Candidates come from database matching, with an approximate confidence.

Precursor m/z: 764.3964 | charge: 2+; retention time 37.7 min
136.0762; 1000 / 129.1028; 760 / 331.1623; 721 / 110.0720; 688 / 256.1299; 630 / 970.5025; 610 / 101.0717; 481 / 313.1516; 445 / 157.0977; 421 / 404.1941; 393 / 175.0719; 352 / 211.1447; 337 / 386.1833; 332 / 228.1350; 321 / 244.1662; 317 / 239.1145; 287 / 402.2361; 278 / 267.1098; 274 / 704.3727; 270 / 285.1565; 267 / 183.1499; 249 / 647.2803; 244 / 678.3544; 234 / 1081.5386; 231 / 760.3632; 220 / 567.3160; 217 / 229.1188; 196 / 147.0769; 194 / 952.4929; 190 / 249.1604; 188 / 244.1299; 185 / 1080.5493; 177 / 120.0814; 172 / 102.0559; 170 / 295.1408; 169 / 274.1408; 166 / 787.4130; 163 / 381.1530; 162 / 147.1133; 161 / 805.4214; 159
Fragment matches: 404.19: y3+; 647.28: y5+; 760.36: y6+; 970.50: y8+; 175.07: b2+; 274.14: b3+; 331.16: b4+; 386.18: y3-H2O+; 952.49: y8-H2O+; 1080.55: y9-H2O+; 1081.54: y9-NH3+; 256.13: b3-H2O+; 313.15: b4-H2O+; 147.08: a2+; 129.10: VG-CO internal; 157.10: VG internal; 183.15: PI-CO internal; 211.14: PI internal; 228.14: VQ internal; 239.11: HT internal; 244.13: SVG internal; 267.11: EH internal; 285.16: GVQ internal; 381.15: NEH internal; 567.32: PILNE internal; 704.37: PILNEH internal; 101.07: imm(Q); 102.06: imm(E); 110.07: imm(H); 120.08: imm(F)
Possible peptides:
1) SSVGVQPILNEHTF [high, 99%]
Monoisotopic mass: 1526.7729 Da
Backbone bonds with an ion: 7 of 13
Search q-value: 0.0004
Organism: Equus caballus
Specificity: one end was not made by the enzyme
Order not fixed by the main ion series: V5-Q6, P7-I8, N10-E11, H12-F14

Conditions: Species: Equus caballus. Sample conditions: material: synovial fluid; extract: native (no depletion). Proteins were proteolysed with trypsin. Data were collected on Q Exactive.